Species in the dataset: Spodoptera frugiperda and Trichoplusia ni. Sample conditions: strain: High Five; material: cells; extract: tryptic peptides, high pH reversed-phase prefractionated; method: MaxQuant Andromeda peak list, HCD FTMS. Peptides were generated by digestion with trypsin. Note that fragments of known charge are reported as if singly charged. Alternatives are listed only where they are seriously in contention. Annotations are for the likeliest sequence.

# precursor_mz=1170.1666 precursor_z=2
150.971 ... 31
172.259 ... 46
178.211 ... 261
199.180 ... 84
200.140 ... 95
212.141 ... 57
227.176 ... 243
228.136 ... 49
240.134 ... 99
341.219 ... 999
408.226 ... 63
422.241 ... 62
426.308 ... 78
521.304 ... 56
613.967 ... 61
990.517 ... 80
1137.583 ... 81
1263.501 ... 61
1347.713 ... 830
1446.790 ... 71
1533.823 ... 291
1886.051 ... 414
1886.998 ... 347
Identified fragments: [(990.517, "y9"), (1137.583, "y10"), (1347.713, "y12"), (1446.790, "y13"), (1533.823, "y14"), (1886.051, "y18"), (227.176, "b2"), (341.219, "b3"), (199.180, "a2"), (200.140, "internal LN-CO"), (228.136, "internal LN"), (240.134, "internal PAA")]
Match: ILNIPAAISVPLFASLQSEIDK (75%) / ILNIPAAISVPLFTSLQGELDK (15%)
Precursor neutral mass: 2338.319 Da